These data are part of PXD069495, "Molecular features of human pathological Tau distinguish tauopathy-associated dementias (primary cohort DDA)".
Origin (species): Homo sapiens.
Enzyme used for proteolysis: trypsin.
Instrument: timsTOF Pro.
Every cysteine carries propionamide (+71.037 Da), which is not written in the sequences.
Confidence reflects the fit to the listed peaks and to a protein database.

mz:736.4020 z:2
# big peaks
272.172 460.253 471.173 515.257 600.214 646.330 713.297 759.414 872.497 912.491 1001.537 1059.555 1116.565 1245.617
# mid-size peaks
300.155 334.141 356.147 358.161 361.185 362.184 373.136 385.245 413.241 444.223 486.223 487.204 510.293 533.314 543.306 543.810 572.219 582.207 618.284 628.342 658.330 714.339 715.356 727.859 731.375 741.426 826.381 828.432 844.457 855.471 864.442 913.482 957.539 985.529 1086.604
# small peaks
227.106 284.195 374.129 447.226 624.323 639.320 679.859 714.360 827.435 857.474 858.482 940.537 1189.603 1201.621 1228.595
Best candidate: ILGEFGNLIAGDPR (confidence 99%)
Monoisotopic mass: 1470.7831 Da
Cleavages seen: 11 of 13
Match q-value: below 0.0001
Peptide ends: one end was not made by the enzyme
Residues the ladder does not order: G11-D12, P13-R14
Interpreted peaks: y2 272.172, b3 284.195, int(LGE) 300.155, int(GEF) 334.141, a4 385.245, b4 413.241, y4 444.223, int(LGEF) 447.226, y5 515.257, y6 628.342, y13++ 679.859, b7-NH3 714.339, b7 731.375, y7 741.426, b8-NH3 827.435, b8 844.457, y8 855.471, y9 912.491, b9 957.539, y10 1059.555, y12-NH3 1228.595, y12 1245.617